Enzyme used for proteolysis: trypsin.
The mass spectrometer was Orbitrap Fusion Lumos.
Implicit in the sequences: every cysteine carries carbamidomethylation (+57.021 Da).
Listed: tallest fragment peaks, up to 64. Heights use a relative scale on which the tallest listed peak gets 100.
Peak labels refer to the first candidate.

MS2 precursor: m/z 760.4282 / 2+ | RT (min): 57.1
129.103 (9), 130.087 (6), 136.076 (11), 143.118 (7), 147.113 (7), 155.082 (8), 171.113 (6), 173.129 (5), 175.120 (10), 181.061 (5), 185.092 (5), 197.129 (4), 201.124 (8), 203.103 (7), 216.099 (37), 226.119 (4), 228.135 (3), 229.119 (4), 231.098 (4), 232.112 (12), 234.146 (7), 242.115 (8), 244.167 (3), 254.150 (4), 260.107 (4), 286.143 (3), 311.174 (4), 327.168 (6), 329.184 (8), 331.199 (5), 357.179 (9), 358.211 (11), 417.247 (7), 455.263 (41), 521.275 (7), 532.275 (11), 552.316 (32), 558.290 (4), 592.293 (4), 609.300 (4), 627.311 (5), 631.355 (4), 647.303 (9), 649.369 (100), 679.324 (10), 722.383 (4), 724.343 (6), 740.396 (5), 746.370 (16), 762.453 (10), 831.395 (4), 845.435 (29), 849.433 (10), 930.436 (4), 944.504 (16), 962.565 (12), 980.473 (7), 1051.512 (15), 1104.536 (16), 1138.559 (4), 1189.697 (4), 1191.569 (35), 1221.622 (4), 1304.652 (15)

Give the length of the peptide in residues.
The peptide has 17 residues.

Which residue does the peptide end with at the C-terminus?
Lysine (K)

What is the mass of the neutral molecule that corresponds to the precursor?
Take the m/z, subtract 1.00728, multiply what remains by 2, and you get 1518.842 Da.

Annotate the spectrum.
mz,ion
147.113,y1
358.211,y4
455.263,y5
552.316,y6
649.369,y7
762.453,y8
962.565,y10
1189.697,y13
203.103,b2
558.290,b7
129.103,y1-H2O
130.087,y1-NH3
185.092,b2-H2O
242.115,b3-H2O
627.311,b8-H2O
740.396,b9-H2O
228.135,int(GGL)

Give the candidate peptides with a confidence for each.
* TTGAGGLSLLPPPPGGK (99%)
Probably mixed in: SQLSCVVVDDIER (2+), giving y1 175.120, b2 216.099, b3 329.184, y3 417.247, y4 532.275, y5 647.303, y6 746.370, y7 845.435, y8 944.504, y9 1104.536, y10 1191.569, y11 1304.652